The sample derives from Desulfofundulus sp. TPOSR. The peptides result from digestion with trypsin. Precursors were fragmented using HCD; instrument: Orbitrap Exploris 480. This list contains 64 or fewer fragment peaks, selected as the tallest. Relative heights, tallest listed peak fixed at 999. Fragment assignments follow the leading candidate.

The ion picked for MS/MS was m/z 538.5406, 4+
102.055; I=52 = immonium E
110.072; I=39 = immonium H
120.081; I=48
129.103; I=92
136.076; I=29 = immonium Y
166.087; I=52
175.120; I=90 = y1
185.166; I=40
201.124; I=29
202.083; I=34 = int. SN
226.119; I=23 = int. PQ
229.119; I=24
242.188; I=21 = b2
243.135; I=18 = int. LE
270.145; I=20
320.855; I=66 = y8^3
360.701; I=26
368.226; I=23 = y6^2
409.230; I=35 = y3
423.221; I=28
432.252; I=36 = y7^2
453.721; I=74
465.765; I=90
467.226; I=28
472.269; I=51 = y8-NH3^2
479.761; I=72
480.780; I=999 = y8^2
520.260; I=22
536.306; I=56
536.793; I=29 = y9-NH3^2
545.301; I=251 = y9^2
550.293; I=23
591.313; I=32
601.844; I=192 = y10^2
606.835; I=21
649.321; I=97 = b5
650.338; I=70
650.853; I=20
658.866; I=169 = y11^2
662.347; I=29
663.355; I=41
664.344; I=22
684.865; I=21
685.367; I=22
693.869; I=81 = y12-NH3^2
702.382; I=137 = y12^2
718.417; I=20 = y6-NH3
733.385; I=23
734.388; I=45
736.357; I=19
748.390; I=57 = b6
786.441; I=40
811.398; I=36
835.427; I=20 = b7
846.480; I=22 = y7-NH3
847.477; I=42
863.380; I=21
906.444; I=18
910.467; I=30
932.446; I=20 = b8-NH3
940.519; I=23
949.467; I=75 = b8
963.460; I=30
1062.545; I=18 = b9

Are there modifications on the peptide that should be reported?
No, nothing to report.

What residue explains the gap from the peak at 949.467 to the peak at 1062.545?
Observed 113.078, residue mass 113.084, matched to leucine or isoleucine (L/I).

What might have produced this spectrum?
IKEYDVSNLEPQVARPHR, very strong

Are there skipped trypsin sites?
missed=1; after K2.

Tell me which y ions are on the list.
y1, y3, y6, y7, y8, y9, y10, y11 and y12.

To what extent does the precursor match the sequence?
Against the calculated m/z of 538.5381, the error is +4.7 ppm.

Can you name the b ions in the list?
b2, b5, b6, b7, b8 and b9.